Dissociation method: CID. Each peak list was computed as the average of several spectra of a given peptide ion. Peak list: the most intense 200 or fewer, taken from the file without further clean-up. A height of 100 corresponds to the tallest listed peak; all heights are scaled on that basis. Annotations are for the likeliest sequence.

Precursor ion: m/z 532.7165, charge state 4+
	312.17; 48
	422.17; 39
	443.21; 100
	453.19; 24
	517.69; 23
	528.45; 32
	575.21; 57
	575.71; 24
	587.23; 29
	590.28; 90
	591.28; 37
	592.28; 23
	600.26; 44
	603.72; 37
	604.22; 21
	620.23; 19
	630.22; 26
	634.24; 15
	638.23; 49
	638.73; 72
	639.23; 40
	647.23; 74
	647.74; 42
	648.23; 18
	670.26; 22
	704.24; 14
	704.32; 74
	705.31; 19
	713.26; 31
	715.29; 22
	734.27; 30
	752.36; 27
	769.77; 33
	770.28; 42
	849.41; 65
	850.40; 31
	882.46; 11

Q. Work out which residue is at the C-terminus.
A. Arginine [R].

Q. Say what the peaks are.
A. y2 +HR (312.17), y3 +M (443.21), y4 +F (590.28), y5 +N (704.32), y14+++ (587.23), b5 (620.23), b6 +N (734.27), b8++ +HY (517.69), b9++ +D (575.21), b10++ +G (603.72), b11++ +S (647.23), b13++ +MN (769.77), b11-H2O++ (638.23), b11-NH3++ (638.73), b12-NH3++ (704.24), precursor-NH3++++ (528.45), b9++ iso1 (575.71), y4 iso1 (591.28), y4 iso2 (592.28), b10++ iso1 (604.22), b11-NH3++ iso1 (639.23), b11++ iso1 (647.74), b11++ iso2 (648.23), y5 iso1 (705.31), b13++ iso1 (770.28)

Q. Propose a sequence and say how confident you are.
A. C[Carbamidomethyl]AHHNNHYDGSMNFMHR (almost certain)